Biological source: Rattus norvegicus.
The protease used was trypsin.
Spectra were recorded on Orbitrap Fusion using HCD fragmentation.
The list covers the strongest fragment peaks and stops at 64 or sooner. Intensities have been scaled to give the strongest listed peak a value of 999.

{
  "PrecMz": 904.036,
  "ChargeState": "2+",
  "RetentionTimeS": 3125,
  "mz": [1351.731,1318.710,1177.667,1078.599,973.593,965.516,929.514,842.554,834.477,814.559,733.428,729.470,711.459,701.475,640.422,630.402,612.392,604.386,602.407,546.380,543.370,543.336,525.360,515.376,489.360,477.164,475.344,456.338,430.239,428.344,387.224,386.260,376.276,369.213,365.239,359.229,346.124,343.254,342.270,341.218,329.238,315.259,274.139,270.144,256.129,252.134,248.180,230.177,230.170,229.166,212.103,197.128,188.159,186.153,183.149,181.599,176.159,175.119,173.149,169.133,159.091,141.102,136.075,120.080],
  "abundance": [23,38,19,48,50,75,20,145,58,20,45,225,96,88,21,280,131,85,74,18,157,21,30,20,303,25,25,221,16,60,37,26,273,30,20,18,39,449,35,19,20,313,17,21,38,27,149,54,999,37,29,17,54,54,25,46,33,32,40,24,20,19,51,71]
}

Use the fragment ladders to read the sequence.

Precursor m/z 904.036 at 2+ works out to 1806.057 Da neutral mass.

y ions read from the C-terminal end; the starting point is water plus a proton (19.018):
y1 376.276: +357.258 = K(+229.16)
y2 489.360: +113.084 = L/I
y3 604.386: +115.026 = D
y4 733.428: +129.042 = E
y5 834.477: +101.049 = T
y6 965.516: +131.039 = M
y7 1078.599: +113.083 = L/I
y8 1177.667: +99.068 = V
y10 1351.731: +174.064 = perhaps S + S
The whole peptide (MH+) lies 455.33 above the last y ion, matching perhaps L/I + L/I, after taking off the terminal +229.16

Start at 1.007 (a proton) and follow the b series from the N-terminus:
b1 343.254: +342.247 = L/I with the terminal +229.16
b2 456.338: +113.084 = L/I
b3 543.370: +87.032 = S
b4 630.402: +87.032 = S
b5 729.470: +99.068 = V
b6 842.554: +113.084 = L/I
b7 973.593: +131.039 = M
b? 1318.710: +345.117 = a gap of unknown composition
Delta (MH+ - H2O - last b): 470.34 = a gap (could be K(+229.16) + L/I, in either order)

With a calculated mass of 1806.058 Da, [TMT6plex]-IISSVIMTEDIK[TMT6plex] is the matched peptide. The mass differences alone cannot distinguish L from I.

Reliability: 99%
Identified fragments:
230.170 intact tag
256.129 int(SSV-H2O)
274.139 int(SSV)
315.259 a1
343.254 b1
346.124 int(TED)
376.276 y1
387.224 int(ISSV)
428.344 a2
456.338 b2
477.164 int(MTED)
489.360 y2
515.376 a3
525.360 b3-H2O
543.370 b3
602.407 a4
604.386 y3
612.392 b4-H2O
630.402 b4
701.475 a5
711.459 b5-H2O
729.470 b5
733.428 y4
814.559 a6
834.477 y5
842.554 b6
965.516 y6
973.593 b7
1078.599 y7
1177.667 y8
1318.710 b10
1351.731 y10